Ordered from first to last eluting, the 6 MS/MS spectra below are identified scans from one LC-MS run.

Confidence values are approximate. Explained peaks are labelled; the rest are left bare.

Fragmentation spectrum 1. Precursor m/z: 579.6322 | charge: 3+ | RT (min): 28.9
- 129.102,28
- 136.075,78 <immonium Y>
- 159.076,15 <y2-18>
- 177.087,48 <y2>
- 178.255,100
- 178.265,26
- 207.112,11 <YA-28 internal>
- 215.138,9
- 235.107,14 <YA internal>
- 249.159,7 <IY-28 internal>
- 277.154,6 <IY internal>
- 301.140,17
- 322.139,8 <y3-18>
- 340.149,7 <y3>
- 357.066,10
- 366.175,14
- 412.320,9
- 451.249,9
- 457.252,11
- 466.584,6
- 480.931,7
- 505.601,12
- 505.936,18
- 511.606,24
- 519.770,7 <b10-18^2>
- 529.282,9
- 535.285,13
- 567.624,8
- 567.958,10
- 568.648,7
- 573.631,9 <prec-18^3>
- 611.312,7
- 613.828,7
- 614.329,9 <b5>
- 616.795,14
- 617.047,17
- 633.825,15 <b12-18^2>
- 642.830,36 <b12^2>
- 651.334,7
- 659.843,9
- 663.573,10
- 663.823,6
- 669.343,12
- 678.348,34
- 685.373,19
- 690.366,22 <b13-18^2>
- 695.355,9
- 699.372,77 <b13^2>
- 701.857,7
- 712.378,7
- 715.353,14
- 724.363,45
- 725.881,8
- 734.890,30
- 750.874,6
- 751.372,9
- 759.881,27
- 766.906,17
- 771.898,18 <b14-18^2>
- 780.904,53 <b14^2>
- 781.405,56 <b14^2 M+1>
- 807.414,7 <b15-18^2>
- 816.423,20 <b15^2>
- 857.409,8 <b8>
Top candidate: EEAKRAGDKAVEIYAS
Confidence in the match: 90%
Other contenders: none found
Intensity explained: 44%; Bond coverage: 6 of 15; Order taken from the database: E1-R5, A6-D8, K9-E12

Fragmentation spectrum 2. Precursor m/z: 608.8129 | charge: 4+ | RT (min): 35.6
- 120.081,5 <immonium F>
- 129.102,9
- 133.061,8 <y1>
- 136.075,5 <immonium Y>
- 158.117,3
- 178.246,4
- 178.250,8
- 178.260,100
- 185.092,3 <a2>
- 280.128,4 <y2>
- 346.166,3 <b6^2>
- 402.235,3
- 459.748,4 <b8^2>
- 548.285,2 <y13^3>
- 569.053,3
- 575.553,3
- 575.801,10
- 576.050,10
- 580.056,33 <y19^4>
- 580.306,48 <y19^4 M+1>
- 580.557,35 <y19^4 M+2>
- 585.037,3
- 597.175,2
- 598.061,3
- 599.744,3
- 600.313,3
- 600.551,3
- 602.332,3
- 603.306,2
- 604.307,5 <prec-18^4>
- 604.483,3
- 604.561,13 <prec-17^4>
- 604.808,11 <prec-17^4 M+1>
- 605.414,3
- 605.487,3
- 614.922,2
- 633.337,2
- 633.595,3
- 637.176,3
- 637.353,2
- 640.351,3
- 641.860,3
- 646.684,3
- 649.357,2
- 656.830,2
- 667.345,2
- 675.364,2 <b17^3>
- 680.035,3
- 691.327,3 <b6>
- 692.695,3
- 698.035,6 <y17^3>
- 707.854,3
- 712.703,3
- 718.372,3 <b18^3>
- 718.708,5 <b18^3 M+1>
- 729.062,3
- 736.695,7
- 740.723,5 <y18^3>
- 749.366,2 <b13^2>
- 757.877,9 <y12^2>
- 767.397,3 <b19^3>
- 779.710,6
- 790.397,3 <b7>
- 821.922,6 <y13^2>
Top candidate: DPQGRHVKTYEVSLREKEFN
Confidence in the match: 90%
Other contenders: none found
Intensity explained: 48%; Bond coverage: 10 of 19; Order taken from the database: G4-H6, T9-S13, L14-K17

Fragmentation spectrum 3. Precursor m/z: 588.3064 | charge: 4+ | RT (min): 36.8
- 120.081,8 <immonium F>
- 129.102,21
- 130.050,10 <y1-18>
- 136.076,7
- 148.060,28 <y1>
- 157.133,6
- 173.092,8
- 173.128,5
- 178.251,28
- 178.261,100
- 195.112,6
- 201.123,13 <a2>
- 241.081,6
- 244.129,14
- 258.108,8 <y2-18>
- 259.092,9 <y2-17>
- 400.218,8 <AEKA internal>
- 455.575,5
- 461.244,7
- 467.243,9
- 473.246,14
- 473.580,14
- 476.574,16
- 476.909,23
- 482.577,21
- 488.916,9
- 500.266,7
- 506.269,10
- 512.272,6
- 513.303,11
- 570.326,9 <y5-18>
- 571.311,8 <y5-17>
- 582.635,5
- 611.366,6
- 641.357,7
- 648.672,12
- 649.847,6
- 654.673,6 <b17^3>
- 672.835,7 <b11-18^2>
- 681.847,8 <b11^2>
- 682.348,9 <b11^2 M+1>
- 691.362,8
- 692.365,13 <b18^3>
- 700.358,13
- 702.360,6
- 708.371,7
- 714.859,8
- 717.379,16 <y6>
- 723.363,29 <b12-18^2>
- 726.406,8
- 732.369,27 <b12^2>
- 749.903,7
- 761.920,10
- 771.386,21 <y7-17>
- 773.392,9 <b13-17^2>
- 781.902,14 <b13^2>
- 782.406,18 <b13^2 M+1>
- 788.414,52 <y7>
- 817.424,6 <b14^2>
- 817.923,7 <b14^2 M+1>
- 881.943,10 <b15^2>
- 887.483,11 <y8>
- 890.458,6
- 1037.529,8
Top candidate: EVSRKNPKFM[Oxidation]ETVAEKALQE
Confidence in the match: 90%
Other contenders: none found
Intensity explained: 44%; Bond coverage: 8 of 19; Order taken from the database: E1-E11, K16-A17

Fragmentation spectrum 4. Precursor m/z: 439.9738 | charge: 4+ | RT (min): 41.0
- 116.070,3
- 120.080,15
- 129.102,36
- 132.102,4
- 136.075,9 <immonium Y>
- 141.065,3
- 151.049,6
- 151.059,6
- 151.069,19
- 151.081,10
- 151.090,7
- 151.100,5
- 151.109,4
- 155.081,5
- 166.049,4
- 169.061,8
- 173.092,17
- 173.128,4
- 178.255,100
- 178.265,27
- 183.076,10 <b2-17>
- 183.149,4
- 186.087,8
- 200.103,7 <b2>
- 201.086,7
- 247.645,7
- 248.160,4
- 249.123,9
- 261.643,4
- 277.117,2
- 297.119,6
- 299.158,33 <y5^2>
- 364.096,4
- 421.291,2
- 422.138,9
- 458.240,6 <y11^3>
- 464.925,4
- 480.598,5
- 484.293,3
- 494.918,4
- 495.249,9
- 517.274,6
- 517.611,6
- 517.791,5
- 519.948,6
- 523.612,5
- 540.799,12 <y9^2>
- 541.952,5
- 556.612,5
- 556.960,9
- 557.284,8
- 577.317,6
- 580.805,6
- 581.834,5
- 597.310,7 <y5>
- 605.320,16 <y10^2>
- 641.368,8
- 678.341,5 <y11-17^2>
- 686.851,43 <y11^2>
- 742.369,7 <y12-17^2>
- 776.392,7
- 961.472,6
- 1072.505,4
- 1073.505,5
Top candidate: AQGQYELRVDLRDHG
Confidence in the match: 90%
Other contenders: none found
Intensity explained: 24%; Bond coverage: 5 of 14; Order taken from the database: A1-Q2, G3-Q4, L7-D10, L11-G15

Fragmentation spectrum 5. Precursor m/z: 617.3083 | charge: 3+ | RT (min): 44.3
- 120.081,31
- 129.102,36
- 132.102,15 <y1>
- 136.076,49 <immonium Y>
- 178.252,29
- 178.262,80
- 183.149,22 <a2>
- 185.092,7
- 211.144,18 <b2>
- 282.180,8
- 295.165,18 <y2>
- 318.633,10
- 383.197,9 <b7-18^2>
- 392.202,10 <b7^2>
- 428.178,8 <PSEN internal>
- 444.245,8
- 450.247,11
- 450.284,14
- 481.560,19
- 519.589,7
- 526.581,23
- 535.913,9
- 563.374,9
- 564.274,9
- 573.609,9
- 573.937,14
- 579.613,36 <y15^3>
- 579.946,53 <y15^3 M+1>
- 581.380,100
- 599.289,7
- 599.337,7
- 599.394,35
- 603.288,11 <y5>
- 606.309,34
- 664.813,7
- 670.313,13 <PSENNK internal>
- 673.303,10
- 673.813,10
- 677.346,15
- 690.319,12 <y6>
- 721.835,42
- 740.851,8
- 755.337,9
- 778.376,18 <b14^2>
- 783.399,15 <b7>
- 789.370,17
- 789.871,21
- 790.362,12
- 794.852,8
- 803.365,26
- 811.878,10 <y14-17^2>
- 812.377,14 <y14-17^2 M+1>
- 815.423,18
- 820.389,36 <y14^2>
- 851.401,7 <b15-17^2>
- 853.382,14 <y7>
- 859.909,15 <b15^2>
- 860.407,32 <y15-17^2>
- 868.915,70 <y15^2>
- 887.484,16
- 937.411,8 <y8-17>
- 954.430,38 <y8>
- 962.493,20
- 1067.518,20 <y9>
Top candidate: IPSENNKLTYSHGNYL
Confidence in the match: 99%
Other contenders: none found
Intensity explained: 43%; Bond coverage: 9 of 15; Order taken from the database: S3-K7, H12-N14

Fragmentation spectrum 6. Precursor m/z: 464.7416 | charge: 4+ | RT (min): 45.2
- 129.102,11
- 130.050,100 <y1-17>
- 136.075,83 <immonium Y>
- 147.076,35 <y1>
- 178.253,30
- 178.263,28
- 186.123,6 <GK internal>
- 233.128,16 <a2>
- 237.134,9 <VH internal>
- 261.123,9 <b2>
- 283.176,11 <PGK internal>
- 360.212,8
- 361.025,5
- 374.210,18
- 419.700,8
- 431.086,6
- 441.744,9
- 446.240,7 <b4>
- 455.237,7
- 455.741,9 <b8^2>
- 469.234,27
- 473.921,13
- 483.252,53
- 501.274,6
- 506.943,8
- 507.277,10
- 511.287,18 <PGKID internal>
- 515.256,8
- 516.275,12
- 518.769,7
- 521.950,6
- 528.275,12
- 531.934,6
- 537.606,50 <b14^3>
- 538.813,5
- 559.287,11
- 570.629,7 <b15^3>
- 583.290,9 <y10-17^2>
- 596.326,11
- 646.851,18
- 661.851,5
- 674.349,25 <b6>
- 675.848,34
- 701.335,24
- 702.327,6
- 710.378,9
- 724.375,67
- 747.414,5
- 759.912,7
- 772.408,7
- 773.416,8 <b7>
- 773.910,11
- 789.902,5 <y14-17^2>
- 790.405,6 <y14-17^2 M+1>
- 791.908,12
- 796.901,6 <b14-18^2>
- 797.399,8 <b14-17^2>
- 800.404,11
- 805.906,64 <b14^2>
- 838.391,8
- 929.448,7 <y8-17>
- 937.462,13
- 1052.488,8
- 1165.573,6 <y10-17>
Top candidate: YPGKIDVHWTRAGEVQ
Confidence in the match: 90%
Other contenders: none found
Intensity explained: 47%; Bond coverage: 7 of 15; Order taken from the database: Y1-P2, G3-K4, I5-D6, W9-E14

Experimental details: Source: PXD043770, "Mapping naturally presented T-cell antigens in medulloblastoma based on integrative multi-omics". Source organism: Homo sapiens. Tissue lysed in CHAPS buffer; HLA-I (W6/32) and HLA-II (Tü39/L243) immunoaffinity purification, TFA elution, ultrafiltration; some ZipTip C18 desalted, others direct injection; label-free DDA on Orbitrap Fusion Lumos. These are peptides measured without any protease digest. For these measurements the instrument was Orbitrap Fusion Lumos and fragmentation was done by HCD.